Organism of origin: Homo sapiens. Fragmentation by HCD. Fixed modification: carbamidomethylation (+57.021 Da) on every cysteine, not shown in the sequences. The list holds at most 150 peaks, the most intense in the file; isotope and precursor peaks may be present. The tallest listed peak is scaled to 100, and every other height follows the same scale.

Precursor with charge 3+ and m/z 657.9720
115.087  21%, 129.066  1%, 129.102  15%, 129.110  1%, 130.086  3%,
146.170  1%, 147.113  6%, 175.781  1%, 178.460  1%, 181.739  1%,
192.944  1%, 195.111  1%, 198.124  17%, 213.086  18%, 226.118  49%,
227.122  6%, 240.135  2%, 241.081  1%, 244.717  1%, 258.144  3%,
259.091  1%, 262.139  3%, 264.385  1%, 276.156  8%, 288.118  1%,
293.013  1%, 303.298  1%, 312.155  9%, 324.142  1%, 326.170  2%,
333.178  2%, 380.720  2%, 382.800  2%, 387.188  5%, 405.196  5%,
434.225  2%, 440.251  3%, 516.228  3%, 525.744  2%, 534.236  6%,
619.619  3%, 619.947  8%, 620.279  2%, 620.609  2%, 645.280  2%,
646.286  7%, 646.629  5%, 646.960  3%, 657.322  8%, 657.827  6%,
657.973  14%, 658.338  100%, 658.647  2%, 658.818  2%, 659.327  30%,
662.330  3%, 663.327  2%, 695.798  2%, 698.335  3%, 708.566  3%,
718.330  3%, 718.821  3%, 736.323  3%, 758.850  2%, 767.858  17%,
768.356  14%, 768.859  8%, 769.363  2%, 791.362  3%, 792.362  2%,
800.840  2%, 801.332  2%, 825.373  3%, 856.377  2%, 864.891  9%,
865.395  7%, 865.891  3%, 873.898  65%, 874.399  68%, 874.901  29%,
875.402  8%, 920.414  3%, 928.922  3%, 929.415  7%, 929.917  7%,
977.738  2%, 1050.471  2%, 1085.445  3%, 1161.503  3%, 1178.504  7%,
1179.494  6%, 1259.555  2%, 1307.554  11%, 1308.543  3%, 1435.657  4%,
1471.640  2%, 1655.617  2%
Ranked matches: {"PQPDVKEEEEEKEEEK": 0.99}
Calculated mass: 1970.8957 Da
Mass error: -0.8 ppm
Share of listed intensity explained: 63%
Bond coverage: 13 of 15
Protein match: Calnexin (CANX, P27824)
Position in protein: 520-535
Organism: Homo sapiens
Peak annotations:
147.113 y1 +K
276.156 y2 +E
405.196 y3 +E
534.236 y4 +E
662.330 y5 +K
791.362 y6 +E
920.414 y7 +E
1178.504 y9 +EE
1307.554 y10 +E
1435.657 y11 +K
718.330 y11^2+
767.858 y12^2+ +V
825.373 y13^2+ +D
873.898 y14^2+ +P
226.118 b2 +PQ
333.178 b6^2+
129.102 y1-18
130.086 y1-17
258.144 y2-18
387.188 y3-18
516.228 y4-18
645.280 y10-18^2+
758.850 y12-18^2+
864.891 y14-18^2+
928.922 y15-18^2+
929.415 y15-17^2+
198.124 a2
657.973 precursor^3+
213.086 int PD
241.081 int EE-18
259.091 int EE
312.155 int PDV
440.251 int PDVK
698.335 int PDVKEE
227.122 b2 isotope
663.327 y5 isotope
768.356 y12^2+ isotope
768.859 y12^2+ 2nd isotope
769.363 y12^2+ 3rd isotope
792.362 y6 isotope
865.395 y14-18^2+ isotope
865.891 y14-18^2+ 2nd isotope
874.399 y14^2+ isotope
874.901 y14^2+ 2nd isotope
875.402 y14^2+ 3rd isotope
929.917 y15-17^2+ isotope